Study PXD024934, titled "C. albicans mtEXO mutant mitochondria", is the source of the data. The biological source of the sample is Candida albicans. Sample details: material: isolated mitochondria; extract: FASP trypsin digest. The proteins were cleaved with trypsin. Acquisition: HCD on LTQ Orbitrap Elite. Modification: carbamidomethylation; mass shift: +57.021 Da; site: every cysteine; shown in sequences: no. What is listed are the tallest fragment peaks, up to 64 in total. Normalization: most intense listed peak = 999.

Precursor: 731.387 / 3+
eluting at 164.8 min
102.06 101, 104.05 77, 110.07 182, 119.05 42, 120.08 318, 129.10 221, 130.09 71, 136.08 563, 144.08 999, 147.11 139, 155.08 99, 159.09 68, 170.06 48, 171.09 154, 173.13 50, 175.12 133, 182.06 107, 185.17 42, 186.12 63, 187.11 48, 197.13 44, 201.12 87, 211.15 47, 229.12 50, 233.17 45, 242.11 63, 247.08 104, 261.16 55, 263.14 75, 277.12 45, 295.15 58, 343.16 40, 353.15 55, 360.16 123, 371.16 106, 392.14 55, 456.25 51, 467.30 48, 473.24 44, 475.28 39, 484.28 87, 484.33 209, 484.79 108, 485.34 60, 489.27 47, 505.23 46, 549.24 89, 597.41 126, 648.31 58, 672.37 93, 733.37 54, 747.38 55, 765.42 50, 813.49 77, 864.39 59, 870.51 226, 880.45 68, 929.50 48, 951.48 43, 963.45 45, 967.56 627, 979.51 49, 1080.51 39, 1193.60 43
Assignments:
* 175.12 = y1 +R
* 484.33 = y4 +PVL
* 597.41 = y5 +I
* 813.49 = y7 +SE
* 870.51 = y8 +G
* 967.56 = y9 +P
* 247.08 = b2 +MD
* 360.16 = b3 +I
* 473.24 = b4 +L
* 864.39 = b7 +FED
* 963.45 = b8 +V
* 467.30 = y4-NH3
* 475.28 = y9-H2O²⁺
* 155.08 = internal PG
* 197.13 = internal VP
* 201.12 = internal DI-CO
* 211.15 = internal IP
* 229.12 = internal DI
* 233.17 = internal LF-CO
* 242.11 = internal PGS
* 261.16 = internal LF
* 263.14 = internal VY
* 277.12 = internal FE
* 371.16 = internal PGSE
* 392.14 = internal FED
* 489.27 = internal DILF
* 505.23 = internal LFED
* 102.06 = Imm-E
* 104.05 = Imm-M
* 120.08 = Imm-F
* 136.08 = Imm-Y
Peptide: MDILFEDVYVPGSEIPVLR (prob. 99%)
Modifications: none
Elemental formula: C101H158N22O30S
Calculated mass: 2191.1235 Da
Explained intensity: 53%
Cleavages seen: 11 of 18
Protein: Pyruvate dehydrogenase E1 component subunit alpha (PDA1, Q5A0Z9)
Protein positions: 363-381
Taxon: Candida albicans
Neutral mass: 2191.139 Da
Residues the ladder does not order: M1-D2, F5-D7, Y9-V10, S13-E14, P16-L18